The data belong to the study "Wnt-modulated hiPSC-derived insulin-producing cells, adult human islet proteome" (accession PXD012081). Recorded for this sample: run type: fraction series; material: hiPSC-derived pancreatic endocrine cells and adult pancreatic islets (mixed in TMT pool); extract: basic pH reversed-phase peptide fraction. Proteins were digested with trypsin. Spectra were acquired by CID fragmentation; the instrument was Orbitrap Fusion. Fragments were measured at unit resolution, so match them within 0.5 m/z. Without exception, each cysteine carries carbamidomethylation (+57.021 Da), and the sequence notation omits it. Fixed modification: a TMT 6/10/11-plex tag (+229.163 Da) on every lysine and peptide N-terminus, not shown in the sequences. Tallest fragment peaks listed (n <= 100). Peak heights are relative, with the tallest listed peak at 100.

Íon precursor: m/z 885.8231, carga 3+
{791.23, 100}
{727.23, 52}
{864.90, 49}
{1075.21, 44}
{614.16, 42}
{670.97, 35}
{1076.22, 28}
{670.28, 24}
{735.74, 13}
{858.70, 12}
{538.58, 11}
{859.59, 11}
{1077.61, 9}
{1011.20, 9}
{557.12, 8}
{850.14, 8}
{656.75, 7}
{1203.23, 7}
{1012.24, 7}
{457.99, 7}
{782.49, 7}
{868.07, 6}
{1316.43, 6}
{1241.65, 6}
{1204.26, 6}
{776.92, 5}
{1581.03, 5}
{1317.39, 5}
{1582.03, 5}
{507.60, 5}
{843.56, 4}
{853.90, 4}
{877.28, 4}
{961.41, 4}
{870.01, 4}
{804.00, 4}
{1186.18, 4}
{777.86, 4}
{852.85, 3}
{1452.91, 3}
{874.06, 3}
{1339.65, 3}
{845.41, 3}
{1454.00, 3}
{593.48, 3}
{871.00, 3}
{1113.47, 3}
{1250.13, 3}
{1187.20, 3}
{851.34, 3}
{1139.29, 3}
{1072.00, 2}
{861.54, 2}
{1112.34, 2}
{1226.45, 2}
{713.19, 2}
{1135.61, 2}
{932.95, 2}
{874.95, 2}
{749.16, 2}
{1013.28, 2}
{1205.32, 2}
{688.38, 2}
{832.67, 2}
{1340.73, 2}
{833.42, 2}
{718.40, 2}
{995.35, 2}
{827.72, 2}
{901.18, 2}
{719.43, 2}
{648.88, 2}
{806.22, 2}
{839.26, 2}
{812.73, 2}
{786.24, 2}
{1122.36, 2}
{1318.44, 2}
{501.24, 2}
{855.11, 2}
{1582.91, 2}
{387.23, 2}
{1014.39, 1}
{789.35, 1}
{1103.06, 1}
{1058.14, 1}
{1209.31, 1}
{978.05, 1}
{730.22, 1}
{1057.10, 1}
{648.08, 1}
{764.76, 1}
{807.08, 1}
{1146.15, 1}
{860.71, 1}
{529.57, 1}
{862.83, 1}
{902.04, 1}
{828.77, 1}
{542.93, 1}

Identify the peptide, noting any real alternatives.
TKPEVVNILQPQTTM[Oxidation]NPDR (99%)

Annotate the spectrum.
791.23 b10++, 727.23 b9++, 1075.21 y9, 614.16 b7++, 1076.22 y9 isotope, 670.28 b2-H2O or b8++, 538.58 y9++, 557.12 b6++, 850.14 y7, 1203.23 y10, 1316.43 y11, 1204.26 y10 isotope, 1317.39 y11 isotope, 1339.65 b8, 1226.45 b7, 749.16 y6, 688.38 b2, 1340.73 b8 isotope

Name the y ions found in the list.
y6, y7, y9, y10 and y11.

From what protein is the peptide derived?
RNA-binding protein Nova-2 (NOVA2, Q9UNW9), residues 111 to 129.